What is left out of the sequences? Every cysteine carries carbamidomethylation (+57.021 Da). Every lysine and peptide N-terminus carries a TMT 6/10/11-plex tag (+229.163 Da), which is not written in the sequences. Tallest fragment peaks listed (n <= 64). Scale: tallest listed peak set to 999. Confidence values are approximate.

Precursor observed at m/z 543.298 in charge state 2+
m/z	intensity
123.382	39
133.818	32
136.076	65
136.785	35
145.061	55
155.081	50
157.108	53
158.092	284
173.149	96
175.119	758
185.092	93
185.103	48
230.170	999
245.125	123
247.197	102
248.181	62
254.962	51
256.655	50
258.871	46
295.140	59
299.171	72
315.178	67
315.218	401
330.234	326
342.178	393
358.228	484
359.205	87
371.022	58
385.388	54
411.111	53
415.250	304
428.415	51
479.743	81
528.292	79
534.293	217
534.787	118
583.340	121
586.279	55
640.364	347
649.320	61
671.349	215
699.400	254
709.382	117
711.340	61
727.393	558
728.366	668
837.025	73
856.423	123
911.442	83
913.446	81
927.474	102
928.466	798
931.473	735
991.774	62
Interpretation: QGPAGSPSR (0.99)
Modified residues: only the fixed ones; Matched intensity: 64%; Bonds covered: 6 of 8; Protein's organism: Homo sapiens; Precursor neutral mass: 1084.581 Da; Order taken from the database: P3-A4, P7-S8
Peak annotations:
y(1): 175.119
y(3): 359.205
y(7): 671.349
y(8): 728.366
b(1): 358.228
b(2): 415.250
b(4): 583.340
b(5): 640.364
b(6): 727.393
y(1)-H2O: 157.108
y(1)-NH3: 158.092
y(2)-NH3: 245.125
y(3)-NH3: 342.178
y(8)-NH3: 711.340
b(6)-H2O: 709.382
a(1): 330.234
a(6): 699.400
precursor-H2O(2+): 534.293
precursor-NH3(2+): 534.787
int GS: 145.061
int GP: 155.081
int SP: 185.092
intact tag: 230.170

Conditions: The specimen is from Homo sapiens. Proteins were proteolysed with trypsin. Instrument: Q Exactive, HCD.